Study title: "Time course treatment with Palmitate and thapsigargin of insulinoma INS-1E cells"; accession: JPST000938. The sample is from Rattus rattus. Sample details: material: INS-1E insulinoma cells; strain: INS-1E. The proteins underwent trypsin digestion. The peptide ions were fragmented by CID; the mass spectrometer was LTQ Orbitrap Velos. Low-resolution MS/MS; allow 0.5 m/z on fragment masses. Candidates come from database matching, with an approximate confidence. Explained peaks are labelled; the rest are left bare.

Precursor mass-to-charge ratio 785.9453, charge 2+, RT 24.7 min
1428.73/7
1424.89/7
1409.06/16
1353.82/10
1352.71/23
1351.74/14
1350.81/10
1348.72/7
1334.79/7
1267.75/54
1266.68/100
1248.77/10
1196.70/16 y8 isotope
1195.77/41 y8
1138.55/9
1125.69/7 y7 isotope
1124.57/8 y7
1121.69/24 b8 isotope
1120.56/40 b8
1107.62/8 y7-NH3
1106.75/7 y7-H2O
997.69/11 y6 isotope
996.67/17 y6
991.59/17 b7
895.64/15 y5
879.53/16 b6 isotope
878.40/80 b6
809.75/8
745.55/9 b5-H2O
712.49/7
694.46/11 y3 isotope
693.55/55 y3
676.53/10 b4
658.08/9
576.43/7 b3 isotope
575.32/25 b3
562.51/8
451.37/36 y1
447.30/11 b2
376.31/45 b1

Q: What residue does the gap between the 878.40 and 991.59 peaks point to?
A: The gap equals 113.19 and corresponds to leucine or isoleucine (L/I), which has a residue mass of 113.08.

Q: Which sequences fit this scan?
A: (itraq8)-AAQTSDLEK(itraq8)
Probability: 99%
Close rivals: nothing close

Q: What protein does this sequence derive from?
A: Transaldolase (Taldo1, Q9EQS0, Rattus norvegicus), residues 278 to 286.

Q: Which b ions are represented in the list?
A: b1, b2, b3, b4, b6, b7 and b8.